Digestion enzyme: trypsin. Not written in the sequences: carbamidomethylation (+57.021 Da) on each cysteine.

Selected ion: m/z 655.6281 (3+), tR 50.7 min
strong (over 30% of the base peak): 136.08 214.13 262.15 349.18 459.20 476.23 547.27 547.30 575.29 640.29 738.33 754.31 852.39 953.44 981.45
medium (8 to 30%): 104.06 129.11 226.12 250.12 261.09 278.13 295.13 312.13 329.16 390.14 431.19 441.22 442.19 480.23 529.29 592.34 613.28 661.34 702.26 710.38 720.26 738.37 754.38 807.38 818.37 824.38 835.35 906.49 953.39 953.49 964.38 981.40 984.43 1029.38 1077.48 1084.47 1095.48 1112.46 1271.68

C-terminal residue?
That is lysine (K).

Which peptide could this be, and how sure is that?
* GRDFVYNEMVNYQSDK (99%)

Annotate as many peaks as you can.
y2 +DK 262.15
y3 +S 349.18
y5 +YQ 640.29
y6 +N 754.31
y8 +MV 984.43
b2 +GR 214.13
b3 +D 329.16
b4 +F 476.23
b5 +V 575.29
b6 +Y 738.37
b7 +N 852.39
b8 +E 981.45
b9 +M 1112.46
b3-NH3 312.13
b4-NH3 459.20
b7-NH3 835.35
b8-NH3 964.38
b9-NH3 1095.48
a5 547.30
a8 953.44
int. EM 261.09

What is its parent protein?
Acetyl-coenzyme A synthetase (acsA, O25686, Helicobacter pylori), residues 238 to 253.